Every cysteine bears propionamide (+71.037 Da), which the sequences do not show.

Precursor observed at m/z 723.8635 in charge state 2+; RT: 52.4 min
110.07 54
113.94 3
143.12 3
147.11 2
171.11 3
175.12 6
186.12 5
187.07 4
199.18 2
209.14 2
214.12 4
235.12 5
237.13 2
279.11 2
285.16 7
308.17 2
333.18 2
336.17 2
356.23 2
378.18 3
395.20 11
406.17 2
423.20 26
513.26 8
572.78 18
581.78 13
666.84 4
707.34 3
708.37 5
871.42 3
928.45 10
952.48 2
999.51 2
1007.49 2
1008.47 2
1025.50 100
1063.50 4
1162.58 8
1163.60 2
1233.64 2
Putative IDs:
1. GLNVDQLNM(ox)LGEK (confident)
Modified residues: oxidation on M9
Calculated monoisotopic mass: 1445.7184 Da
Backbone bonds with an ion: 6 of 12
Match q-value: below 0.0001
Source protein: Signal transducer and activator of transcription (STAT1, A0A3Q1ME65)
Species: Bos taurus
Observed mass: 1445.712 Da
Residues whose order the peaks leave open: G1-L2, D5-L7, N8-L10, G11-E12
Fragment annotation: a2 143.12, y1 147.11, b2 171.11, b3 285.16, y3 333.18, y10-H2O^2+ 572.78, y6 707.34, y9-CH4SO 999.51, y9 1063.50, y10 1162.58

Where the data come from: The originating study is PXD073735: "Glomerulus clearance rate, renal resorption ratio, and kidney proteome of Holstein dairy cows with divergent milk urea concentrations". Biological source: Bos taurus. Conditions of this sample: strain: German Holstein; material: kidney cortex and medulla; medium: total mixed ration, 15% crude protein. The protein sample was treated with trypsin for digestion. Source instrument: Q Exactive HF.